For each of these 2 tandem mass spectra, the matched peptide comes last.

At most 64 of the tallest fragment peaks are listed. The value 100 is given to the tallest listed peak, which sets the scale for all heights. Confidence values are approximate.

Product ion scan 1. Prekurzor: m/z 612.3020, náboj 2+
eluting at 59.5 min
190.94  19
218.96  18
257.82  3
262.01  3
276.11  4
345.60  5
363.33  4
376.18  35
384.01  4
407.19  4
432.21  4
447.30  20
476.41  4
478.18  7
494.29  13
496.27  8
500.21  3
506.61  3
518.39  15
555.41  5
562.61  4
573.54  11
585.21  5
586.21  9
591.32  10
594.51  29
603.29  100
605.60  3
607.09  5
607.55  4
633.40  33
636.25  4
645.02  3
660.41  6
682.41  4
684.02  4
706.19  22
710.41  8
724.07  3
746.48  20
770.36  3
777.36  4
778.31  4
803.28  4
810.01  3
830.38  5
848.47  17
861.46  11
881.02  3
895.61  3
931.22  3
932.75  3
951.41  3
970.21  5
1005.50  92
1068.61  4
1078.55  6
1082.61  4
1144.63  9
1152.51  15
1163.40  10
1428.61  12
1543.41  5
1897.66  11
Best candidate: AFGSDLDAATQK
ID confidence: high, 99%
Mass error: +5.3 ppm
Backbone bonds with an ion: 9 of 11
Peaks accounted for: a2+ = 190.94, b2+ = 218.96, b3+ = 276.11, b4+ = 363.33, y3+ = 376.18, y4+ = 447.30, b5+ = 478.18, y10-H2O++ = 494.29, y5-H2O+ = 500.21, y5+ = 518.39, b6+ = 591.32, precursor-H2O++ = 603.29, y6+ = 633.40, b7+ = 706.19, y7+ = 746.48, b8+ = 777.36, b9-H2O+ = 830.38, b9+ = 848.47, y8+ = 861.46, y10+ = 1005.50, y11+ = 1152.51

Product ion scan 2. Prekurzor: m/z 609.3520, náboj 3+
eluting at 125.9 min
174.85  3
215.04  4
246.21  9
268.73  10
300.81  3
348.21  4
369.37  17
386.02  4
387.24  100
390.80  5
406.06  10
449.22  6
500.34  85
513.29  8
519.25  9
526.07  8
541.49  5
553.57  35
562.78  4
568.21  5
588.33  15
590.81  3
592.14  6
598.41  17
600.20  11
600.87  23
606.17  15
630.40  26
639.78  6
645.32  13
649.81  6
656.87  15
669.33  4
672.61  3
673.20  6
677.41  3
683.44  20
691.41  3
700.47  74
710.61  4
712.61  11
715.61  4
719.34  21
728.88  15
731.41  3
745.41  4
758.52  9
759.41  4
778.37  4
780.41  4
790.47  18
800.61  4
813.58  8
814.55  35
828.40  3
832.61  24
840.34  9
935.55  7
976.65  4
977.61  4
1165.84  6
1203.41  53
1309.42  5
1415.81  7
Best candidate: VAVVGSGPSGLTVAGDLVVK picked at isotope +1
ID confidence: fairly high, 90%
Backbone bonds with an ion: 10 of 19
Peaks accounted for: y2+ = 246.21, b4+ = 369.37, b10++ = 406.06, b13-H2O++ = 553.57, b13++ = 562.78, b14++ = 598.41, y6+ = 630.40, y14++ = 656.87, y7-H2O+ = 683.44, y15-H2O++ = 691.41, y15++ = 700.47, y16++ = 728.88, y17++ = 778.37, b18++ = 790.47, y8+ = 800.61, b19++ = 840.34

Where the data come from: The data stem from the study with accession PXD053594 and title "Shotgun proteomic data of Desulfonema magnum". This sample is of Desulfonema magnum str. Montpellier origin. Cell pellets lysed in urea/thiourea buffer, reduced, alkylated, in-solution trypsin digest (1 µg); nanoLC trap-column with 25 cm C18 column, 240 min gradient; captive spray ESI, amaZon speed ETD ion trap, positive mode, top-20 MS/MS. Protease for the digest: trypsin. Which instrument? Bruker Daltonics amaZon series. Low-resolution MS/MS; allow 0.5 m/z on fragment masses.